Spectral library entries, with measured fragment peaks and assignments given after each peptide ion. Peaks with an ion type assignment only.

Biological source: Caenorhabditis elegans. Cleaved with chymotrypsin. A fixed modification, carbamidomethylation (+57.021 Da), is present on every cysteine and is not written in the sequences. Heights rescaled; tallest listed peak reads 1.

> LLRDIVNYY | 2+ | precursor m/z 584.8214
```
136.076, 0.997 (Imm-Y)
182.081, 0.213 (y_1)
199.180, 0.086 (a_2)
345.145, 0.160 (y_2)
498.304, 0.300 (b_4)
611.388, 0.328 (b_5)
682.462, 0.184 (a_6)
710.457, 0.378 (b_6)
796.506, 0.209 (a_7)
824.500, 1.000 (b_7)
959.568, 0.369 (a_8)
987.562, 0.112 (b_8)
```
Est. probability: 99%

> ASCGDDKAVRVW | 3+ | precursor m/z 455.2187
```
131.082, 0.365 (a_2)
133.043, 0.257 (Imm-C(cam))
159.077, 0.202 (b_2)
244.129, 0.104 (internal DK)
248.070, 0.150 (internal SC)
327.214, 0.120 (internal AVR)
333.087, 0.165 (internal CGD)
460.268, 0.272 (y_3)
559.337, 0.548 (y_4)
630.374, 1.000 (y_5)
758.468, 0.361 (y_6)
873.496, 0.443 (y_7)
988.522, 0.127 (y_8)
1045.545, 0.606 (y_9)
1205.574, 0.197 (y_10)
1292.607, 0.192 (y_11)
```
Est. probability: 99%

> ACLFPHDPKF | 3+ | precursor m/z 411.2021
```
120.081, 0.641 (Imm-F)
133.043, 0.110 (Imm-C(cam))
166.086, 0.189 (y_1)
204.080, 0.143 (a_2)
232.075, 0.198 (b_2)
294.182, 0.298 (y_2)
341.183, 0.079 (internal DPK)
350.147, 1.000 (internal PHD)
382.188, 0.059 (internal FPH)
391.235, 0.578 (y_3)
421.191, 0.091 (b_7^2)
497.216, 0.258 (internal FPHD)
506.262, 0.054 (y_4)
575.295, 0.080 (internal PHDPK)
643.321, 0.108 (y_5)
740.374, 0.237 (y_6)
```
Est. probability: 99%

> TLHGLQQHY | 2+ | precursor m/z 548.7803
```
110.071, 0.994 (Imm-H)
136.076, 0.102 (Imm-Y)
182.081, 0.065 (y_1)
187.144, 0.611 (a_2)
195.088, 0.166 (internal HG)
251.150, 0.090 (internal LH)
301.130, 0.108 (y_2-H2O)
308.172, 0.108 (internal LHG)
319.140, 0.510 (y_2)
334.188, 0.100 (b_3-H2O)
409.219, 0.092 (b_4)
429.188, 0.081 (y_3-H2O)
436.231, 0.164 (internal HGLQ)
447.199, 0.062 (y_3)
522.305, 0.073 (b_5)
650.363, 0.098 (b_6)
688.342, 0.089 (y_5)
728.337, 0.083 (y_6-NH3)
745.364, 0.463 (y_6)
778.420, 0.130 (b_7)
865.397, 0.123 (y_7-NH3)
882.423, 1.000 (y_7)
```
Est. probability: 99%

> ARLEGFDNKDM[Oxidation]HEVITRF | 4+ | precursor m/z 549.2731
```
166.086, 0.461 (y_1)
423.236, 0.298 (y_3)
470.273, 0.279 (b_4)
527.294, 0.756 (b_5)
536.320, 0.661 (y_4)
635.388, 1.000 (y_5)
646.370, 0.208 (a_6)
674.362, 0.264 (b_6)
764.432, 0.605 (y_6)
789.390, 0.962 (b_7)
903.438, 0.201 (b_8)
1146.556, 0.439 (b_10)
```
Est. probability: 99%